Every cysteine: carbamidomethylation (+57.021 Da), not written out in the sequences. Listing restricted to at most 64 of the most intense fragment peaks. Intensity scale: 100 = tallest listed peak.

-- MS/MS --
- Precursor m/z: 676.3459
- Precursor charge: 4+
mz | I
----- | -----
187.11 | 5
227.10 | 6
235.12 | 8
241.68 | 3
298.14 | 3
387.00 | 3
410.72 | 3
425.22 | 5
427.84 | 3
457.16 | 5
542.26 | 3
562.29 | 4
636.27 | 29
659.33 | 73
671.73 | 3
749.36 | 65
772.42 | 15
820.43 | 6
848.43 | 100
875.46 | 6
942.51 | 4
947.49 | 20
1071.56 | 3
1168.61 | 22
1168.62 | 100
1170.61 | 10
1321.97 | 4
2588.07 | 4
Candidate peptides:
  NSRYDIVVSDTGGGIPEAVLPHMFK, probable
Modifications: none | Chemical formula: C120H188N32O37S | Monoisotopic mass: 2701.3534 Da | Share of listed intensity explained: 71% | Species: Nitrososphaera viennensis | Measured neutral mass: 2701.354 Da | Order not fixed by the main ion series: N1-D5, S9-I15, E17-V19, M23-K25
Peaks accounted for: [(425.22, "y3"), (562.29, "y4"), (659.33, "y5"), (772.42, "y6"), (1071.56, "y9"), (1168.61, "y10"), (636.27, "b5"), (749.36, "b6"), (848.43, "b7"), (947.49, "b8"), (820.43, "a7"), (187.11, "int VS"), (227.10, "int PE"), (235.12, "int PH"), (298.14, "int PEA")]

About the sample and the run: Species sampled: Nitrososphaera viennensis EN76. Experimental condition: strain: EN76; material: cells; treatment: copper limitation (TETA chelator); time: 13 days; extract: TRIzol protein extract. Protease: trypsin. Instrument of acquisition: Q Exactive Plus. These are deconvoluted peaks, so an ion of higher charge, the precursor included, can appear at its 1+ m/z.